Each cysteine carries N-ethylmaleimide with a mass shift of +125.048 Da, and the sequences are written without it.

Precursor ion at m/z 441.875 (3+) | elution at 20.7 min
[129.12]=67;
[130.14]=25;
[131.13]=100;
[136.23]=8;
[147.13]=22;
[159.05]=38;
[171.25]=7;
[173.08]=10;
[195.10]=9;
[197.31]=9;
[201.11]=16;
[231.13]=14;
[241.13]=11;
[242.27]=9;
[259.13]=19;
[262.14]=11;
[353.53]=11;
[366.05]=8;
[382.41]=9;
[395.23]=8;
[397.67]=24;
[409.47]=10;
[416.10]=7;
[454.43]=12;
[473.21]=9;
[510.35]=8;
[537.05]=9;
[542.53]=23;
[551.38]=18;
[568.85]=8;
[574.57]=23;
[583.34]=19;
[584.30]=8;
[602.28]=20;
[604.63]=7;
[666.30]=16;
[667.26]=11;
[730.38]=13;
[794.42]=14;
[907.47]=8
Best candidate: SAEELKEM[+15.9949]QDK
Estimated confidence: 0.99
Mods: oxidation on M8
Formula: C53H90N14O23S
Matched intensity: 49%
Backbone bonds with an ion: 6 of 10
Protein: Structural maintenance of chromosomes protein 2 (SMC2, O95347)
Residues: 249-259
Taxon: Homo sapiens
Order taken from the database: S1-A2, E7-Q9
Ions assigned: y1-H2O 129.12; a2 131.13; y1 147.13; b2 159.05; y2 262.14; y6++ 397.67; y7++ 454.43; y9++ 583.34; y5 666.30; y6 794.42; y7 907.47

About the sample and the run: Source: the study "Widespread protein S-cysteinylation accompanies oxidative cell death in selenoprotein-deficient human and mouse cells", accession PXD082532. The study covers Homo sapiens and Mus musculus. The sample: extract: in-gel tryptic digest. Digestion enzyme: trypsin. Instrument and fragmentation method: Orbitrap Fusion Lumos, HCD. MS2 resolution: low (0.5 m/z tolerance).